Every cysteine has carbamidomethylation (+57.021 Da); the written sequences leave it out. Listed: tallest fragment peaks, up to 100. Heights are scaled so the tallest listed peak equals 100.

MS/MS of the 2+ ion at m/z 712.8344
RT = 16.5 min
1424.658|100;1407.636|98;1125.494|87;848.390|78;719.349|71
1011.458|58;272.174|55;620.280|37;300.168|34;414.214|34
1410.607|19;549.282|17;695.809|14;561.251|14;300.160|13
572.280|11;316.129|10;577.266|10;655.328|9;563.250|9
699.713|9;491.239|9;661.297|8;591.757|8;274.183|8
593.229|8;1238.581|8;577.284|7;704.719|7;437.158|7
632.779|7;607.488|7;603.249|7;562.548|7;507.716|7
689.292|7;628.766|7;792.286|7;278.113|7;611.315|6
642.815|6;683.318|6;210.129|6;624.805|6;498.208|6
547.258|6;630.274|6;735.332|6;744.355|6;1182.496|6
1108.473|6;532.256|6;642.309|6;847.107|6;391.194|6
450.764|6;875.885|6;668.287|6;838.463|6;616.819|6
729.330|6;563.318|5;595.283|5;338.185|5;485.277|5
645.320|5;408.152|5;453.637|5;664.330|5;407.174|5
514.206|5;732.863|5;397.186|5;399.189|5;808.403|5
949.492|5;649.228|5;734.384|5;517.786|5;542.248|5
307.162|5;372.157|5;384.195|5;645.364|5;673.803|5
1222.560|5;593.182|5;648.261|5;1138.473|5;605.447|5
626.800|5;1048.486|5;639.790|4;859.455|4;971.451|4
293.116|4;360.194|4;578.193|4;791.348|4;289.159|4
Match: WINYEVEMANR
Conf.: 0.99
Runners-up: none close
Mods: none
Formula: C63H93N17O19S
Calculated monoisotopic mass: 1423.6554 Da
Explained intensity: 52%
Cleavages seen: 9 of 10
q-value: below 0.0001
Source protein: Protein transport protein TIP20 (TIP20, P33891)
Residues: 364-374
Fragment matches:
m/z 272.174: a2
m/z 278.113: internal NY
m/z 289.159: y2
m/z 300.168: b2
m/z 360.194: y3
m/z 391.194: internal INY
m/z 397.186: b3-17
m/z 414.214: b3
m/z 491.239: y4
m/z 549.282: a4
m/z 563.250: y9(2+)
m/z 577.284: b4
m/z 603.249: y5-17
m/z 620.280: y5
m/z 689.292: b5-17
m/z 719.349: y6
m/z 848.390: y7
m/z 1011.458: y8
m/z 1108.473: y9-17
m/z 1125.494: y9
m/z 1238.581: y10
m/z 1424.658: p

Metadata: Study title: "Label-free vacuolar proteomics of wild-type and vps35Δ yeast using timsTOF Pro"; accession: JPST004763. Taxon: Saccharomyces cerevisiae. Sample conditions: strain: BY4741; material: isolated vacuoles; genotype: vps35 deletion; time: stationary phase. The proteins had been digested by trypsin. Run on timsTOF Pro.